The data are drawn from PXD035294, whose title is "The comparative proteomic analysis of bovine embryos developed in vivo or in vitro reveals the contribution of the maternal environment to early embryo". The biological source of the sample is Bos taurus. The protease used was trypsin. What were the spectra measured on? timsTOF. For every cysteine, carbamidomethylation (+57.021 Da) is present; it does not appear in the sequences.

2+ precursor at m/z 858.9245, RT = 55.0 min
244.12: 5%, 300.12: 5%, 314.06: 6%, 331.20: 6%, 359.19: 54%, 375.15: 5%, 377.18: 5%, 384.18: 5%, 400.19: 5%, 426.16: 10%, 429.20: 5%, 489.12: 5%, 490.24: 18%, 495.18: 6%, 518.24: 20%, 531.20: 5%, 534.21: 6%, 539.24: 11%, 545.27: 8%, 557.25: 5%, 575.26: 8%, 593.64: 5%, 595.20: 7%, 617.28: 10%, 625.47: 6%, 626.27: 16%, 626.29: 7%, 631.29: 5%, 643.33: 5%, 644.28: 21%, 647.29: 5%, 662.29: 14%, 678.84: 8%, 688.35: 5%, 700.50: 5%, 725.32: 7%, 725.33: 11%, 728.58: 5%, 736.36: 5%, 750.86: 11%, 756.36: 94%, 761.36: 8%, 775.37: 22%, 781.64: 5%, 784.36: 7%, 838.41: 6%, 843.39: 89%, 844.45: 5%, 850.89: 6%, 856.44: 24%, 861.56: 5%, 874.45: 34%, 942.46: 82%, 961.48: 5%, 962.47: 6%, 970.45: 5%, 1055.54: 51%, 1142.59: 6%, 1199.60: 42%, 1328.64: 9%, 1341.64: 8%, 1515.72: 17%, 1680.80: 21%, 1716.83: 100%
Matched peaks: 359.19 -> y3 +PDK, 545.27 -> y4 +W, 756.36 -> y6 +PN, 843.39 -> y7 +S, 942.46 -> y8 +V, 1055.54 -> y9 +L, 1142.59 -> y10 +S, 1199.60 -> y11 +G, 1328.64 -> y12 +E, 518.24 -> b5, 575.26 -> b6 +G, 662.29 -> b7 +S, 775.37 -> b8 +L, 874.45 -> b9 +V, 961.48 -> b10 +S, 244.12 -> y2-H2O, 557.25 -> b6-H2O, 644.28 -> b7-H2O, 856.44 -> b9-H2O, 1716.83 -> precursor, 375.15 -> STEG internal
Candidates, best first:
- ISSTEGSLVSPNWPDK, high
Calculated monoisotopic mass: 1715.8366 Da
Precursor error: -1.3 ppm
Explained intensity: 69%
Bond coverage: 9 of 15
Organism: Bos taurus
Observed mass: 1715.834 Da
Order taken from the database: I1-T4, P11-N12, P14-K16